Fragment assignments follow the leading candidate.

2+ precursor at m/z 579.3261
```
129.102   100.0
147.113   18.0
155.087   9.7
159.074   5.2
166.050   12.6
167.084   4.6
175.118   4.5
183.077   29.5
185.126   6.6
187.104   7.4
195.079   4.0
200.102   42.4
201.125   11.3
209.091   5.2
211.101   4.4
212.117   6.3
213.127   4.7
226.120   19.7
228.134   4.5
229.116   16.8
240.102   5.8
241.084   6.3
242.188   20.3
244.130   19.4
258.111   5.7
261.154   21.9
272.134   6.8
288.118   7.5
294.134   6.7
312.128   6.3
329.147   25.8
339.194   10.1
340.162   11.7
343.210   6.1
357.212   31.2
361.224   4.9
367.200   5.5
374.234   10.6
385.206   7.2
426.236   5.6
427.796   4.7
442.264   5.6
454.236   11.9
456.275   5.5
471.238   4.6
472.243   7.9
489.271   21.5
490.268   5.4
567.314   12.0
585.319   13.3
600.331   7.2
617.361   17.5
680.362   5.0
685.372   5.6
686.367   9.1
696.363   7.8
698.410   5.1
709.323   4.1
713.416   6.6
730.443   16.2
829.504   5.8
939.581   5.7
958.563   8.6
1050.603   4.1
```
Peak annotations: 147.113 y1 +K, 261.154 y2 +N, 374.234 y3 +L, 489.271 y4 +D, 617.361 y5 +K, 730.443 y6 +L, 829.504 y7 +V, 958.563 y8 +E, 200.102 b2 +AQ, 329.147 b3 +E, 129.102 y1-H2O, 244.130 y2-NH3, 357.212 y3-NH3, 472.243 y4-NH3, 600.331 y5-NH3, 713.416 y6-NH3, 183.077 b2-NH3
Possible identities:
1. AQEVLKDLNK: very strong, 99%
Molecular formula: C50H88N14O17; Calculated mass: 1156.6452 Da; Intensity explained: 52%; Cleavages seen: 8 of 9; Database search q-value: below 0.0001; Protein: Elongation factor G (fusA, A4QBG9); Organism: Corynebacterium glutamicum; Stretches of unproven order: A1-Q2

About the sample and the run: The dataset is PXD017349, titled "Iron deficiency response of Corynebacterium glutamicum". The sample under study is from Corynebacterium glutamicum ATCC 13032. The sample: strain: ATCC 13032; genotype: wild type; material: cells; medium: glucose minimal medium; time: late exponential phase; treatment: regular iron; dose: 36 µM iron. Enzyme: trypsin. Spectrometer: TripleTOF 6600.